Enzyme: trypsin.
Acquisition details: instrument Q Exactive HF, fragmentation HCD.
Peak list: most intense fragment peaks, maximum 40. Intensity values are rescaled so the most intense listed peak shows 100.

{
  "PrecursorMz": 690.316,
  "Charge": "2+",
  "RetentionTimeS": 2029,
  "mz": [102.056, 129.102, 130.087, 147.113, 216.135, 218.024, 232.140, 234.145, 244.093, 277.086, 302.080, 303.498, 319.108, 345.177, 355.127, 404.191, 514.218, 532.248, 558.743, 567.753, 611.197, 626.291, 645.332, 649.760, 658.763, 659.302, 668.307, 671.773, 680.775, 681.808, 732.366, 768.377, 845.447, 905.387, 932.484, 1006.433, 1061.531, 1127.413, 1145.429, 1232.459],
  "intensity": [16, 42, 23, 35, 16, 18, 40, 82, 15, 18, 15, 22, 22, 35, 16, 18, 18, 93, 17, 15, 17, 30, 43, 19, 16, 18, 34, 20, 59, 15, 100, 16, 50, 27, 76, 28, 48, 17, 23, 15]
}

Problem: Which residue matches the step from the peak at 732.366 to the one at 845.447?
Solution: The gap is 113.081, which matches leucine or isoleucine (L/I), residue mass 113.084.

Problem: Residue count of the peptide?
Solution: 14 amino acid residues.

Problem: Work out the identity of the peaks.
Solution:
ion	m/z
E immonium	102.056
y2	232.140
int. AGD	244.093
int. M(+15.99)E	277.086
b3-17	302.080
b3	319.108
y4	404.191
y6	532.248
y7	645.332
prec-17^2	681.808
y8	732.366
y9	845.447
y10	932.484
y11	1061.531

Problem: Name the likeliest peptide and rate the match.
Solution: GNM(+15.99)ESLSIGAGDGR
Conf.: secure, 99%
Alternatives: none in contention